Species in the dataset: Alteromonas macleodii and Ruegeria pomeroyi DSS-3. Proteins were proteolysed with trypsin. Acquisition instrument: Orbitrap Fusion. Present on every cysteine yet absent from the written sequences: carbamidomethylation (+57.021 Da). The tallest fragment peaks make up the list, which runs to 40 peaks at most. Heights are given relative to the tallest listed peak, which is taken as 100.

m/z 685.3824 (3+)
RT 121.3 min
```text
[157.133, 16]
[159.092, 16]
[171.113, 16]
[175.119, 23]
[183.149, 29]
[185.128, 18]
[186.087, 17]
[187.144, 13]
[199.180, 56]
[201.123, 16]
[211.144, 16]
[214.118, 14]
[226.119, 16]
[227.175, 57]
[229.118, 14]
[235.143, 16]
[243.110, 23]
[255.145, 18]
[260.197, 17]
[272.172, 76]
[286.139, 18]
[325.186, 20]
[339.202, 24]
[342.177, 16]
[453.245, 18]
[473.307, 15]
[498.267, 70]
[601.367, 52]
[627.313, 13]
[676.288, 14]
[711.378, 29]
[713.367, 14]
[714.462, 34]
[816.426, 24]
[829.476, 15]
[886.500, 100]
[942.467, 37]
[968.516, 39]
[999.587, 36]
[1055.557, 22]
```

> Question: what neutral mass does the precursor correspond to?
Taking the proton mass 1.00728 off the m/z and then multiplying by 3 gives 2053.125 Da.

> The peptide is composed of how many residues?
Residues: 20.

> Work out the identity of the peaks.
260.197 → y2
473.307 → y4
601.367 → y6
714.462 → y7
829.476 → y8
886.500 → y9
999.587 → y10
227.175 → b2
713.367 → b7
942.467 → b9
1055.557 → b10
199.180 → a2
157.133 → int(LA-CO)
171.113 → int(LG)
185.128 → int(LA)
186.087 → int(AN)
201.123 → int(DL-CO)
214.118 → int(NV)
226.119 → int(AGP)
229.118 → int(DL)
243.110 → int(GAN)
286.139 → int(LGD)
339.202 → int(LAGP)
342.177 → int(GANV)

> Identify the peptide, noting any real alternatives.
1) ILAGPTCTQLLGDLGANVIK (confident, 99%)

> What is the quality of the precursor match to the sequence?
Calc. m/z 685.3820, error +0.6 ppm.